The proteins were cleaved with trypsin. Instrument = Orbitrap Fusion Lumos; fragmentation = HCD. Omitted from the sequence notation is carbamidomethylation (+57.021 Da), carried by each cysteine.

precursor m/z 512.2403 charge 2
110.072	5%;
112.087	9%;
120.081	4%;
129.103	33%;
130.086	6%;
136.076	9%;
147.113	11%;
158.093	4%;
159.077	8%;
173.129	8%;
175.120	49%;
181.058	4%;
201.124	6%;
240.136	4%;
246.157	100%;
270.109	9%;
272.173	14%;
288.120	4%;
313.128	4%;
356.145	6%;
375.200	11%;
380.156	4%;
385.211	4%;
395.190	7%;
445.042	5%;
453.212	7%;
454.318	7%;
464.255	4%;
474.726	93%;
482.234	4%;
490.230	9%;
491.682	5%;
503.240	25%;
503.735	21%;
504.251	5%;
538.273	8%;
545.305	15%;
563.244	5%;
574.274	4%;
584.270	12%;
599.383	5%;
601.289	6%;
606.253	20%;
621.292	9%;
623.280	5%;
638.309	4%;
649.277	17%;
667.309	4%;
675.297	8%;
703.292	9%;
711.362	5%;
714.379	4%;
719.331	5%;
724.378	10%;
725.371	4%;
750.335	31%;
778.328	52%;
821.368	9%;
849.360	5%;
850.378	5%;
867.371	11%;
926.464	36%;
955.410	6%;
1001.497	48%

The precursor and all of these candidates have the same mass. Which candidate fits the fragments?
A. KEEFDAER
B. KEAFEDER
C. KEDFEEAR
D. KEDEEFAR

KEDFEEAR, choice C. b and y ions matched in the spectrum: 5 for A, 2 for B, 7 for C and 4 for D.

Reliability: 90%
Assigned peaks: 175.12 (y1), 246.16 (y2), 375.20 (y3), 504.25 (y4), 649.28 (b5), 778.33 (b6), 849.36 (b7), 158.09 (y1-NH3), 240.14 (b2-H2O), 356.15 (b3-NH3), 621.29 (a5), 750.34 (a6), 821.37 (a7), 503.24 (precursor-H2O²⁺), 503.74 (precursor-NH3²⁺), 112.09 (imm(R-NH3)), 120.08 (imm(F))